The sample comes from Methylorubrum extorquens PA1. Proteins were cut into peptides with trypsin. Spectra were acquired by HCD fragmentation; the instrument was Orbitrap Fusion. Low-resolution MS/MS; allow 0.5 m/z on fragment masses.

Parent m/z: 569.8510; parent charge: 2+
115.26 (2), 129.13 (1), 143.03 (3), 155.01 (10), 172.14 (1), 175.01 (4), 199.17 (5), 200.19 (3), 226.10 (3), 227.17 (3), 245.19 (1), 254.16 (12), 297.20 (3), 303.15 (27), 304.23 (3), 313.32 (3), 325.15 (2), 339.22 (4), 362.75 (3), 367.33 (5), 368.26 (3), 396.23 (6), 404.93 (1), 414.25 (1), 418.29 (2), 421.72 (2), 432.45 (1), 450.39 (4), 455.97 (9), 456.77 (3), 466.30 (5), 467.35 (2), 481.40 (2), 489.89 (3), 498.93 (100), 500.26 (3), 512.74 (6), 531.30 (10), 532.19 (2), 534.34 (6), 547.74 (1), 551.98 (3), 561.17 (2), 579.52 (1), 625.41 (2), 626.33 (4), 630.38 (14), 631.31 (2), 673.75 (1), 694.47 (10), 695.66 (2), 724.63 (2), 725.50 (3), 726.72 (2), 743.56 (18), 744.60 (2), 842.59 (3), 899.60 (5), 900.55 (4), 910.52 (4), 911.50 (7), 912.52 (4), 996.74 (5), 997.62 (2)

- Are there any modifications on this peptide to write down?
  Negative.

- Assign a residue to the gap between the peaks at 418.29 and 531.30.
  The residue mass of leucine or isoleucine (L/I) is 113.08, which matches the gap of 113.01.

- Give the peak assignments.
  143.03 b2, 175.01 y1, 297.20 b4, 303.15 y2, 396.23 b5, 418.29 y3, 450.39 y8²⁺, 498.93 y9²⁺, 531.30 y4, 532.19 y4 13C, 534.34 y10²⁺, 630.38 y5, 631.31 y5 13C, 725.50 y6-H2O, 743.56 y6, 744.60 y6 13C, 842.59 y7, 899.60 y8, 996.74 y9, 997.62 y9 13C

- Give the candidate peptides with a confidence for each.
  AAPGVLVIDKR - 99%

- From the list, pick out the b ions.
  b2, b4 and b5.

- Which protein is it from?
  Aspartate-semialdehyde dehydrogenase (asd, A0AAX3W9M7), residues 265 to 275; the same sequence is also encoded elsewhere (other genes: 1).

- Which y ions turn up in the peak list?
  y1, y2, y3, y4, y5, y6, y7, y8, y9 and y10.

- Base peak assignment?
  m/z 498.93 represents y9²⁺, namely the last 9 residues (PGVLVIDKR), charge 2+.